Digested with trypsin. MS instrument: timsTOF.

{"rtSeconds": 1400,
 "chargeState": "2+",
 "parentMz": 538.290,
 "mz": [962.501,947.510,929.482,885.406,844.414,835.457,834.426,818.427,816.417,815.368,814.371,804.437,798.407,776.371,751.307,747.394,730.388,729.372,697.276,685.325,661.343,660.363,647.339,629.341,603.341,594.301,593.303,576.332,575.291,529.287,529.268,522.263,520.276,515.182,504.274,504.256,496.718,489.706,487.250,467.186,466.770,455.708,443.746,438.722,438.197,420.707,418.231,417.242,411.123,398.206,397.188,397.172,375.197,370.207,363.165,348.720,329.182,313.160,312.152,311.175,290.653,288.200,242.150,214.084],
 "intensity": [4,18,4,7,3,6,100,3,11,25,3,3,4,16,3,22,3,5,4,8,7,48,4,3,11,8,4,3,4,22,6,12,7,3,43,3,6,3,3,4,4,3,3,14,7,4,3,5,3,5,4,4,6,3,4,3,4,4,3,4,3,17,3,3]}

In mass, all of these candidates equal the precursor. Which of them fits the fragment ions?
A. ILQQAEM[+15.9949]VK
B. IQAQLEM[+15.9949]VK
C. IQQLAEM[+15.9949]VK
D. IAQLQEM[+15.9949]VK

C

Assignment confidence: high, 95%
What each peak is: {"b2": 242.150, "b3": 370.207, "y4-H2O": 504.256, "y4": 522.263, "parent-H2O^2+": 529.287, "y5-H2O": 575.291, "y5": 593.303, "y7-H2O": 816.417, "y7": 834.426, "b8": 929.482, "y8": 962.501}